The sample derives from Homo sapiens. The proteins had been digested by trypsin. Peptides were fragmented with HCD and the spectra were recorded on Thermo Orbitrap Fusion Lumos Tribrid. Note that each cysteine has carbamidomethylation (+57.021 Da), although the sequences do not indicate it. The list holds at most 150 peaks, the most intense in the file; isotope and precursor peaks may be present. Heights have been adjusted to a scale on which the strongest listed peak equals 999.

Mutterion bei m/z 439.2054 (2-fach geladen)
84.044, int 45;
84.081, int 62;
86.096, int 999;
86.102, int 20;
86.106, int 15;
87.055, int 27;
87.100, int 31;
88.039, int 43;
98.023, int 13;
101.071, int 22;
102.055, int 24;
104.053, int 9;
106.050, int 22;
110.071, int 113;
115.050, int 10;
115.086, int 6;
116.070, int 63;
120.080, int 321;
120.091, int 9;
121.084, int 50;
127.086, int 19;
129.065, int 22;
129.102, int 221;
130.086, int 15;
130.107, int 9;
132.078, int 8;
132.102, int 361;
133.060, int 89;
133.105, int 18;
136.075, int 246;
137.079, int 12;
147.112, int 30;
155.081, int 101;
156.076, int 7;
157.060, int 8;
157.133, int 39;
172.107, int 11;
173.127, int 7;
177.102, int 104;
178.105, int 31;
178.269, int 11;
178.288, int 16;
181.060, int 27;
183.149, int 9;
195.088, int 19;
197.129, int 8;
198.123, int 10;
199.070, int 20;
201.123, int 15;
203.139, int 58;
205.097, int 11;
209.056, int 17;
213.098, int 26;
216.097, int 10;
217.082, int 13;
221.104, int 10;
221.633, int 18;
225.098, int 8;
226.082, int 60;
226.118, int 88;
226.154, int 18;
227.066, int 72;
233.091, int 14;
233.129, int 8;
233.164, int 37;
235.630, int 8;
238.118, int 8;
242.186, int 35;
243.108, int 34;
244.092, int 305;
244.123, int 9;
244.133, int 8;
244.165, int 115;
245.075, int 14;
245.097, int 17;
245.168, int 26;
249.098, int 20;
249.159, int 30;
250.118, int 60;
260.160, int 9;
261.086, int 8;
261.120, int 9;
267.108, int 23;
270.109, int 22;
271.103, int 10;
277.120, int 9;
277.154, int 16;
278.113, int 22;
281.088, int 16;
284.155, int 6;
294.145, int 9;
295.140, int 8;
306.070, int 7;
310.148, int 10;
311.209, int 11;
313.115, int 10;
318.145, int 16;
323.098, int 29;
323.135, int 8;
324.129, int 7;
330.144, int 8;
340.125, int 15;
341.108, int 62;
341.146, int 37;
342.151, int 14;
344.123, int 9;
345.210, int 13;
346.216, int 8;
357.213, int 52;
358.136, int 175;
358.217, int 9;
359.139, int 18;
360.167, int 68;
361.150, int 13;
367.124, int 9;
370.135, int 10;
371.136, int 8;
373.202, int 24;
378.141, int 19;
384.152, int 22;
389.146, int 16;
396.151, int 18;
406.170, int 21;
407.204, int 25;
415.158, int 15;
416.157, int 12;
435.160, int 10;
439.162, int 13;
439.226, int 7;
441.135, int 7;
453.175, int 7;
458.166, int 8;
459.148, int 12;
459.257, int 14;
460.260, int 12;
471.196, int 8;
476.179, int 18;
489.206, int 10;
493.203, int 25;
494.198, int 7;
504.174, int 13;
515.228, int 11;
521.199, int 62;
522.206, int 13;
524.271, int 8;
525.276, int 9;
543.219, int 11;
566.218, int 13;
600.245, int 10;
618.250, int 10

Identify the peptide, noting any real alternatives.
DQNYPGAI
ID confidence: 95%

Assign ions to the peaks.
132.102 → y1
203.139 → y2
260.160 → y3
357.213 → y4
244.092 → b2
358.136 → b3
521.199 → b4
618.250 → b5
226.082 → b2-H2O
227.066 → b2-NH3
340.125 → b3-H2O
341.108 → b3-NH3
504.174 → b4-NH3
600.245 → b5-H2O
88.039 → a1
216.097 → a2
330.144 → a3
493.203 → a4
127.086 → internal-PG-CO
129.065 → internal-GA
155.081 → internal-PG
226.118 → internal-PGA
243.108 → internal-QN
250.118 → internal-NY-CO
278.113 → internal-NY
318.145 → internal-YPG
406.170 → internal-QNY
84.044 → Imm-Q-NH3
86.096 → Imm-L/I
87.055 → Imm-N
101.071 → Imm-Q
136.075 → Imm-Y
133.105 → y1 iso1
137.079 → Imm-Y iso1
358.217 → y4 iso1
359.139 → b3 iso1
522.206 → b4 iso1